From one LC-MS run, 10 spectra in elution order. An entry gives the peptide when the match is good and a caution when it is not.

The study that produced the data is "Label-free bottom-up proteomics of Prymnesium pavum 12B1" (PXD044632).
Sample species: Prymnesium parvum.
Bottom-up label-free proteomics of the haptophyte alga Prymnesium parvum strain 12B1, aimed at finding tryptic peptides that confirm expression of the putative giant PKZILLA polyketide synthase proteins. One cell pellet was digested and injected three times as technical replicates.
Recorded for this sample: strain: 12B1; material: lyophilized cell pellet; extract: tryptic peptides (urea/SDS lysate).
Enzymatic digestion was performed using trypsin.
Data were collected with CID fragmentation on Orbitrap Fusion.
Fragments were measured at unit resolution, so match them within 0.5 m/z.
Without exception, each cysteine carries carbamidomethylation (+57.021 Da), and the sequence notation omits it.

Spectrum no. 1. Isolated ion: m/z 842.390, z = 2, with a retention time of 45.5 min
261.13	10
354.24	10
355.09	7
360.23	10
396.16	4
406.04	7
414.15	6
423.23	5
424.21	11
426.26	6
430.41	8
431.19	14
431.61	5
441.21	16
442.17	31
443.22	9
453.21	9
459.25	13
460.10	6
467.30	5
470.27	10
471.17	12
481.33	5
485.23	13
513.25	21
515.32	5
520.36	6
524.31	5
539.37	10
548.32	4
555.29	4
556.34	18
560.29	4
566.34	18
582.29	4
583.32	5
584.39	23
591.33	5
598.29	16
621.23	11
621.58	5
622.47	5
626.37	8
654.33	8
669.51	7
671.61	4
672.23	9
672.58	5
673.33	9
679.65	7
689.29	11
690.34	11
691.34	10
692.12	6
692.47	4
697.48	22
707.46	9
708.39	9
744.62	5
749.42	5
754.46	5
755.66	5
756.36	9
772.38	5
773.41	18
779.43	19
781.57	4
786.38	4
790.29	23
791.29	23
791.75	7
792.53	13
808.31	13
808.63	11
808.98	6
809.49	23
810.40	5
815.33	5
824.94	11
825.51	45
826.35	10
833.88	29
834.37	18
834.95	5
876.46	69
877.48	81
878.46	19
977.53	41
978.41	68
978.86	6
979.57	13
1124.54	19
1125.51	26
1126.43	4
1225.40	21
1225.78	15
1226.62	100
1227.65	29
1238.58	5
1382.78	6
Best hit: TSNGVTFTPSATNSN(deam)GK - fairly high, 90% / TSNGVTFTPSATN(deam)SNGK - very low, 10%
Fragment annotation, taking the likeliest candidate:
y(5): 520.36
y(6): 621.23
y(8): 779.43
y(9): 876.46
y(10): 977.53
y(11): 1124.54
b(4): 360.23
b(5): 459.25
b(6): 560.29
b(7): 707.46
b(8): 808.31
b(5)-H2O: 441.21
b(5)-NH3: 442.17
b(7)-H2O: 689.29
b(7)-NH3: 690.34
a(5): 431.19
a(9): 877.48
b(5)-NH3 13C: 443.22

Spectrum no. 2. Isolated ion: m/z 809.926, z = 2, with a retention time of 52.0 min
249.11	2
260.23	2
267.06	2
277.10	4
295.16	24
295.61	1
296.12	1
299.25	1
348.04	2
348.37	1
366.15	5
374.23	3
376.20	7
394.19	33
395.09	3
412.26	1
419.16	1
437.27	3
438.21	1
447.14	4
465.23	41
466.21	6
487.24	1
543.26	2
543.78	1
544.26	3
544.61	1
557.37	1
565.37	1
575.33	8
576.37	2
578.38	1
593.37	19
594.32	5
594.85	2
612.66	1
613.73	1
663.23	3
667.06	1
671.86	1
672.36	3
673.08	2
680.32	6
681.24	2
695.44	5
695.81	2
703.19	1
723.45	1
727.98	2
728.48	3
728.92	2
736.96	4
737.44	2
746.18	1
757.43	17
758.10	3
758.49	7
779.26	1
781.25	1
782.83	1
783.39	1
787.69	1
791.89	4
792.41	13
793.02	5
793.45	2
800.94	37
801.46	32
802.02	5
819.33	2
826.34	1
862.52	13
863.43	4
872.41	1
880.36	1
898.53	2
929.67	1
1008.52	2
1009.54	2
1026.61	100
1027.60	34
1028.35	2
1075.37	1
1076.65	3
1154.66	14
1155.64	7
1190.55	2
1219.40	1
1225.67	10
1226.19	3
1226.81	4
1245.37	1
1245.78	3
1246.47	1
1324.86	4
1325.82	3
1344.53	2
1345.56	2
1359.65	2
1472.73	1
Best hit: (fo)-HEVAKPGDNVGLNIK - fairly high, 85%
Fragment annotation:
y(3): 374.23
y(5): 544.26
y(7): 757.43
y(10): 1026.61
y(11): 1154.66
y(12): 1225.67
y(13): 1324.86
b(2): 295.16
b(3): 394.19
b(4): 465.23
b(5): 593.37
b(8): 862.52
b(12): 1245.78
b(13): 1359.65
b(13) 2+: 680.32
y(10)-H2O: 1008.52
b(2)-H2O: 277.10
b(3)-H2O: 376.20
b(4)-H2O: 447.14
b(5)-H2O: 575.33
b(6)-H2O: 672.36
a(2): 267.06
a(3): 366.15
a(4): 437.27
precursor-H2O 2+: 800.94
b(3) 13C: 395.09
b(4) 13C: 466.21
b(5) 13C: 594.32
b(8) 13C: 863.43
y(10) 13C: 1027.60
y(11) 13C: 1155.64
y(13) 13C: 1325.82

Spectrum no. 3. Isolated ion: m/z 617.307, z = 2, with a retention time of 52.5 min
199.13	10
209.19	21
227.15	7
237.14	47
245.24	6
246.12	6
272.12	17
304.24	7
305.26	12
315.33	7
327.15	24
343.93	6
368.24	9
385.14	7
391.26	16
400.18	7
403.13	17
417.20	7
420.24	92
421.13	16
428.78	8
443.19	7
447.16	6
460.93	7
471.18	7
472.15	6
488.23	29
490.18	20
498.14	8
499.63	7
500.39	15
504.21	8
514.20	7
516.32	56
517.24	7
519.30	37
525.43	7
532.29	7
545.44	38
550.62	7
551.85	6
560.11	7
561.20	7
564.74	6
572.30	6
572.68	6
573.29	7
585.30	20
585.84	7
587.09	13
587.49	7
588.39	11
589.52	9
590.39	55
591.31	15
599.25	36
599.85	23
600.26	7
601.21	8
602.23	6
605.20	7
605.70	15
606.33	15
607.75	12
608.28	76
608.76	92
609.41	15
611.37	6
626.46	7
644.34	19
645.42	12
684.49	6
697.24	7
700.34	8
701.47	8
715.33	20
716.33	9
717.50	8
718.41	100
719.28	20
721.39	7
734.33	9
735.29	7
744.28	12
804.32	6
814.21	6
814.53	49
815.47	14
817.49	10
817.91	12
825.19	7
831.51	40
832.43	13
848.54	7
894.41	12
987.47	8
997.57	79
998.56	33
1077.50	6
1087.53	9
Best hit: VGDMIQAVN(deam)GTK - high, 98%
Fragment annotation:
y(3): 305.26
y(4): 420.24
y(5): 519.30
y(6): 590.39
y(7): 718.41
y(8): 831.51
y(10): 1077.50
b(3): 272.12
b(4): 403.13
b(5): 516.32
b(6): 644.34
b(7): 715.33
b(8): 814.53
b(11): 1087.53
y(6)-H2O: 572.30
y(6)-NH3: 573.29
b(4)-H2O: 385.14
a(5): 488.23
precursor-H2O 2+: 608.76
y(4) 13C: 421.13
b(5) 13C: 517.24
y(6) 13C: 591.31
b(7) 13C: 716.33
y(7) 13C: 719.28
b(8) 13C: 815.47
y(8) 13C: 832.43

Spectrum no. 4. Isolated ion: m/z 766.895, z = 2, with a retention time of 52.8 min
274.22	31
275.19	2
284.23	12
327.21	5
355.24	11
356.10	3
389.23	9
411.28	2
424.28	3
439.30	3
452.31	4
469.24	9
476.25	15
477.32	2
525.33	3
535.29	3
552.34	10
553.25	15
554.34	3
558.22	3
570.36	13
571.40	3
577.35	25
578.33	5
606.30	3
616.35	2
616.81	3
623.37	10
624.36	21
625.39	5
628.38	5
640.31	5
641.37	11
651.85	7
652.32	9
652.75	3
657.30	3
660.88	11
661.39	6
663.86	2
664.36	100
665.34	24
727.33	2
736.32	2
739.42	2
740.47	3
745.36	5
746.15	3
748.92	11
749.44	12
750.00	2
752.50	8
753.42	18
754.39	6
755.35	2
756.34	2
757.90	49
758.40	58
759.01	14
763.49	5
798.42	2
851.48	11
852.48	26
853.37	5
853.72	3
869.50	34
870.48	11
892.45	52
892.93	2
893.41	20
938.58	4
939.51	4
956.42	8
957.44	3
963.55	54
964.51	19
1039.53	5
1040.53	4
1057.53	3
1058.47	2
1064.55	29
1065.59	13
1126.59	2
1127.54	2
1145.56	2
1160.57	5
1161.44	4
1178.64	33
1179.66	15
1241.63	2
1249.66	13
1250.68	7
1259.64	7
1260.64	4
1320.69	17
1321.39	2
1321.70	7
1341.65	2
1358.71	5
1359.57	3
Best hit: VLAANTAEVSTSDVR - high, 99%
Fragment annotation:
y(2): 274.22
y(3): 389.23
y(4): 476.25
y(5): 577.35
y(6): 664.36
y(7): 763.49
y(8): 892.45
y(9): 963.55
y(10): 1064.55
y(11): 1178.64
y(12): 1249.66
y(13): 1320.69
y(13) 2+: 660.88
b(3): 284.23
b(4): 355.24
b(5): 469.24
b(6): 570.36
b(7): 641.37
b(9): 869.50
b(11): 1057.53
b(13): 1259.64
b(14): 1358.71
y(7)-H2O: 745.36
y(11)-H2O: 1160.57
b(5)-NH3: 452.31
b(6)-H2O: 552.34
b(6)-NH3: 553.25
b(7)-H2O: 623.37
b(7)-NH3: 624.36
b(8)-H2O: 752.50
b(8)-NH3: 753.42
b(9)-H2O: 851.48
b(9)-NH3: 852.48
b(10)-H2O: 938.58
b(11)-H2O: 1039.53
b(12)-H2O: 1126.59
b(12)-NH3: 1127.54
b(13)-H2O: 1241.63
b(14)-NH3: 1341.65
a(4): 327.21
precursor-H2O 2+: 757.90
b(4) 13C: 356.10
y(4) 13C: 477.32
b(6)-NH3 13C: 554.34
b(6) 13C: 571.40
y(5) 13C: 578.33
y(6) 13C: 665.34
b(8)-NH3 13C: 754.39
b(9)-NH3 13C: 853.37
b(9) 13C: 870.48
y(9) 13C: 964.51
b(11) 13C: 1058.47
y(10) 13C: 1065.59
y(11)-H2O 13C: 1161.44
y(11) 13C: 1179.66
y(12) 13C: 1250.68
b(13) 13C: 1260.64
b(14) 13C: 1359.57

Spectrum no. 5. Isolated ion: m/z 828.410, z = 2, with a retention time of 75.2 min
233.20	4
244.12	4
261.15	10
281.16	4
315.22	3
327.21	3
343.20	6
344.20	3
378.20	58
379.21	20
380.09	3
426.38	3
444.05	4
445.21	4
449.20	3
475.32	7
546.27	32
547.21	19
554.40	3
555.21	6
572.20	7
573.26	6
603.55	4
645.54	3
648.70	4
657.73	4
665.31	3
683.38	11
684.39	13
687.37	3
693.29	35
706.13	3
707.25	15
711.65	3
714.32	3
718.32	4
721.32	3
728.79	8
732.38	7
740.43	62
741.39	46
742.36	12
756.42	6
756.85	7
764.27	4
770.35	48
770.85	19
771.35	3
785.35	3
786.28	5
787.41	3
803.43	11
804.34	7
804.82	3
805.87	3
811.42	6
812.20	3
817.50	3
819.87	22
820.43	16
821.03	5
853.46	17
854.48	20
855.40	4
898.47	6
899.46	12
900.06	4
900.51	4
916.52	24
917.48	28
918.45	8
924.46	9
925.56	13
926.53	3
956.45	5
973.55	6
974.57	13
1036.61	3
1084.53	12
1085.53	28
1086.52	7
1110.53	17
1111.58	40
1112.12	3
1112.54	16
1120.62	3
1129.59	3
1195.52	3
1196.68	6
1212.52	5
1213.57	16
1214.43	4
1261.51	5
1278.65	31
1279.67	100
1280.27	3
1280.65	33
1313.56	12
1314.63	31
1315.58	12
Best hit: SGVVTQCALGHPAPYV - high, 99%
Fragment annotation:
y(2): 281.16
y(3): 378.20
y(4): 449.20
y(5): 546.27
y(6): 683.38
y(7): 740.43
y(8): 853.46
y(9): 924.46
y(10): 1084.53
y(11): 1212.52
y(12): 1313.56
y(14) 2+: 756.42
b(3): 244.12
b(4): 343.20
b(7): 732.38
b(8): 803.43
b(9): 916.52
b(10): 973.55
b(11): 1110.53
b(13): 1278.65
b(15) 2+: 770.35
y(6)-H2O: 665.31
y(11)-NH3: 1195.52
b(6)-NH3: 555.21
b(7)-H2O: 714.32
b(8)-H2O: 785.35
b(8)-NH3: 786.28
b(9)-H2O: 898.47
b(9)-NH3: 899.46
b(10)-NH3: 956.45
b(13)-NH3: 1261.51
a(4): 315.22
y(3) 13C: 379.21
b(8)-NH3 13C: 787.41
b(8) 13C: 804.34

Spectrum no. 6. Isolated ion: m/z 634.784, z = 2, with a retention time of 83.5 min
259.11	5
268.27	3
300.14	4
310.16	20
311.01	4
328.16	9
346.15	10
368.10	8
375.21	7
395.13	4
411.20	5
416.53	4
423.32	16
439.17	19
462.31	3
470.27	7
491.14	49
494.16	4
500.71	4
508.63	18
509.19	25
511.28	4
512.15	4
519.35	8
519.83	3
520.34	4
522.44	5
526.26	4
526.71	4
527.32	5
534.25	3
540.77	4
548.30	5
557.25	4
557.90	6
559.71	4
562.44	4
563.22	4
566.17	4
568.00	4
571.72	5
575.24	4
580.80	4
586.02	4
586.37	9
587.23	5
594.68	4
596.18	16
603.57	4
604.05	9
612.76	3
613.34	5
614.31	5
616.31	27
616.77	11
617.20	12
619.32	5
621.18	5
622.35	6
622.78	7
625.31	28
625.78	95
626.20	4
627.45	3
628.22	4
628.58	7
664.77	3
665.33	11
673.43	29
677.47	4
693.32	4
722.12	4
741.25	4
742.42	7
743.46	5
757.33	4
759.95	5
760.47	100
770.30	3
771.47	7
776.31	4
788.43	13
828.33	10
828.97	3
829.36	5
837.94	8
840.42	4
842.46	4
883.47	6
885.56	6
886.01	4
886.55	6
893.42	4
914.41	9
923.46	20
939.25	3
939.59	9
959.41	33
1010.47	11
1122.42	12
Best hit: (fo)-TESYSSYIYK - fairly high, 90%
Fragment annotation:
y(2): 310.16
y(3): 423.32
y(4): 586.37
y(5): 673.43
y(6): 760.47
y(7): 923.46
y(8): 1010.47
b(2): 259.11
b(3): 346.15
b(4): 509.19
b(5): 596.18
b(8): 959.41
b(9): 1122.42
y(6)-H2O: 742.42
b(3)-H2O: 328.16
b(4)-H2O: 491.14
b(6)-H2O: 665.33
b(7)-H2O: 828.33
precursor-H2O 2+: 625.78

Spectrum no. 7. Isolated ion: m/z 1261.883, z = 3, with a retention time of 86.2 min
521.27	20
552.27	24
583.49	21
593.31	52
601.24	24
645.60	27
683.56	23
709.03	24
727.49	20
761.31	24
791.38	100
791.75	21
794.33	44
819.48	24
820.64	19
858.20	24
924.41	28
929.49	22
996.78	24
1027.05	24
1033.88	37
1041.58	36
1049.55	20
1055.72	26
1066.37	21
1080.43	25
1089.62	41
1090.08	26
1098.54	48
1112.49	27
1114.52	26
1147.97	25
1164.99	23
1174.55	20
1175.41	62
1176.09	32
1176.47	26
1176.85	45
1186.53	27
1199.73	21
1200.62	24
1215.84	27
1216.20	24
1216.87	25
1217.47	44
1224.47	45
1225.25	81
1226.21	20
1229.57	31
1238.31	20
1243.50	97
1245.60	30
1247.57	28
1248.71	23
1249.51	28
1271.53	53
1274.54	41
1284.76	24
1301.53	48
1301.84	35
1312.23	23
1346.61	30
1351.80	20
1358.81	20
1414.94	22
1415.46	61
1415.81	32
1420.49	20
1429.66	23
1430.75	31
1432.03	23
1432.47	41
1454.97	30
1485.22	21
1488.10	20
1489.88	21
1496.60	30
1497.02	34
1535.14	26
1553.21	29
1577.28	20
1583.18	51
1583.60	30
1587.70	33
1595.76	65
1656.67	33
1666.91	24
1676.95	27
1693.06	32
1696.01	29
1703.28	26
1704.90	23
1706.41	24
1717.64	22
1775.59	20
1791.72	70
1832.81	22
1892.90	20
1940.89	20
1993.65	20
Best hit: IGNSVFPGHCSDPTCSQFGFTAGGPNGGGQPTPM(ox)MAK picked at isotope +1 - low, 60% / IGNSVFPGHCSDPTCSQFGFTAGGPNGGGQPTPMM(ox)AK picked at isotope +1 - very low, 30%
Fragment annotation, taking the likeliest candidate:
y(5): 593.31
y(7): 791.38
y(13): 1301.53
y(14): 1358.81
y(15): 1415.46
y(17): 1587.70
y(17) 2+: 794.33
y(19): 1791.72
y(21) 2+: 1033.88
y(30) 2+: 1535.14
y(31) 2+: 1583.18
y(32) 2+: 1656.67
y(33) 2+: 1706.41
b(12): 1271.53
b(18) 2+: 996.78
b(20) 2+: 1098.54
b(29) 2+: 1432.47
b(30) 2+: 1497.02
b(32) 2+: 1595.76
y(12)-H2O: 1186.53
b(6)-NH3: 601.24
b(20)-H2O 2+: 1089.62

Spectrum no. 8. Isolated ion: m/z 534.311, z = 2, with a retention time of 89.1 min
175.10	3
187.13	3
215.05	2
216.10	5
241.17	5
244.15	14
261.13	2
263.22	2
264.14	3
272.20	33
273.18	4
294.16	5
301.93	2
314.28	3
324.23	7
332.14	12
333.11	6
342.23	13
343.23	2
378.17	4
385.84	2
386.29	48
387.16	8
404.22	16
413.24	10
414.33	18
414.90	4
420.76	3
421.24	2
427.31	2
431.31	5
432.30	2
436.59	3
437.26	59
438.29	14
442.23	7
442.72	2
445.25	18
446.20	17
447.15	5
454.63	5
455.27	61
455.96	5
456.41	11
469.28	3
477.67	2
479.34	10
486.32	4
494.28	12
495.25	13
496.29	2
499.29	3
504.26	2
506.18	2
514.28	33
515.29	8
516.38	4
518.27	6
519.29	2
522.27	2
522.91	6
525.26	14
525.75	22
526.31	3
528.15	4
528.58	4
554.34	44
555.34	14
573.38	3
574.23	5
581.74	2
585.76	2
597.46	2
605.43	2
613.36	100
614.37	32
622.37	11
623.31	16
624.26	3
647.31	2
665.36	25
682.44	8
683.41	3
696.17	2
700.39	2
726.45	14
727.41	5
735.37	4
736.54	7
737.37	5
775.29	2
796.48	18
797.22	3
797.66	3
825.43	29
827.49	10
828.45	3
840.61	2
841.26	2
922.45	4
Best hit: (fo)-LVTIVQNPR - fairly high, 90%
Fragment annotation:
y(1): 175.10
y(2): 272.20
y(3): 386.29
y(4): 514.28
y(5): 613.36
y(6): 726.45
y(7): 827.49
y(7) 2+: 414.33
b(2): 241.17
b(3): 342.23
b(4): 455.27
b(5): 554.34
b(6): 682.44
b(7): 796.48
b(3)-H2O: 324.23
b(4)-H2O: 437.26
b(6)-NH3: 665.36
a(3): 314.28
precursor-H2O 2+: 525.26
y(3) 13C: 387.16
b(4)-H2O 13C: 438.29
y(4) 13C: 515.29
b(5) 13C: 555.34
y(5) 13C: 614.37
b(6) 13C: 683.41
y(6) 13C: 727.41
y(7) 13C: 828.45

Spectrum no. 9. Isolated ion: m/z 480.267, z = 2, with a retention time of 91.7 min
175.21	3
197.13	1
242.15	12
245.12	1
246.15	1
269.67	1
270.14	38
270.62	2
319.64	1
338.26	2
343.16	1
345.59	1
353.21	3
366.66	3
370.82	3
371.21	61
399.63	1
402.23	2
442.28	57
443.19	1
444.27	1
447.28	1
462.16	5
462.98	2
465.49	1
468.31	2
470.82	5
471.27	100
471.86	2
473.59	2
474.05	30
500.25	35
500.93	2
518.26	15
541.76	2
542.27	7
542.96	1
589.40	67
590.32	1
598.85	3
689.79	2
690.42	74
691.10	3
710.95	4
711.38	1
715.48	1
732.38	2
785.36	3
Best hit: (fo)-AGLTFPVAR - fairly high, 85%
Fragment annotation:
y(1): 175.21
y(4): 442.28
y(5): 589.40
y(6): 690.42
b(3): 270.14
b(4): 371.21
b(5): 518.26
b(8): 785.36
b(4)-H2O: 353.21
b(5)-H2O: 500.25
a(3): 242.15
precursor-H2O 2+: 471.27
y(4) 13C: 443.19
y(5) 13C: 590.32

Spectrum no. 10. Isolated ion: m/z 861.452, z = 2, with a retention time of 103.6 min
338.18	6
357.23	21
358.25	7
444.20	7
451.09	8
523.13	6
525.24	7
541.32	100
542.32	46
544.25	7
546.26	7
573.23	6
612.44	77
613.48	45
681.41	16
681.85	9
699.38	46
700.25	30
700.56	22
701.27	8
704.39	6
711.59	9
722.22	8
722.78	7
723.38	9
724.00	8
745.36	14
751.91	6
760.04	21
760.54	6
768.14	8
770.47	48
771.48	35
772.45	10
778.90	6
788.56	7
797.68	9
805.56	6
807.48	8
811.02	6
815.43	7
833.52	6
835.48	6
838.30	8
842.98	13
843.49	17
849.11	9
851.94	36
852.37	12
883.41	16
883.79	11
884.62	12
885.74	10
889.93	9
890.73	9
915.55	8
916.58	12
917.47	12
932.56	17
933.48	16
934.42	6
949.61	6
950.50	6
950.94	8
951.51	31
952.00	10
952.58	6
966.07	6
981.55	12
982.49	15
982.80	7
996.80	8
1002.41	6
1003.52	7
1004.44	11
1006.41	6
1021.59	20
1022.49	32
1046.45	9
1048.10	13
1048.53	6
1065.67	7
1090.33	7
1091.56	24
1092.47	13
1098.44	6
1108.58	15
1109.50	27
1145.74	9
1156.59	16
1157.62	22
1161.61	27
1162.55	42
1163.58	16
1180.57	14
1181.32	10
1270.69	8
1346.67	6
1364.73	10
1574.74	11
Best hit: ASYELCLLASAPSPLK picked at isotope +2 - high, 99%
Fragment annotation:
y(3): 357.23
y(4): 444.20
y(5): 541.32
y(6): 612.44
y(7): 699.38
y(8): 770.47
y(9): 883.41
y(11): 1156.59
b(4): 451.09
b(8): 950.50
b(9): 1021.59
b(10): 1108.58
y(7)-H2O: 681.41
b(5)-H2O: 546.26
b(9)-H2O: 1003.52
b(11)-H2O: 1161.61
y(3) 13C: 358.25
y(5) 13C: 542.32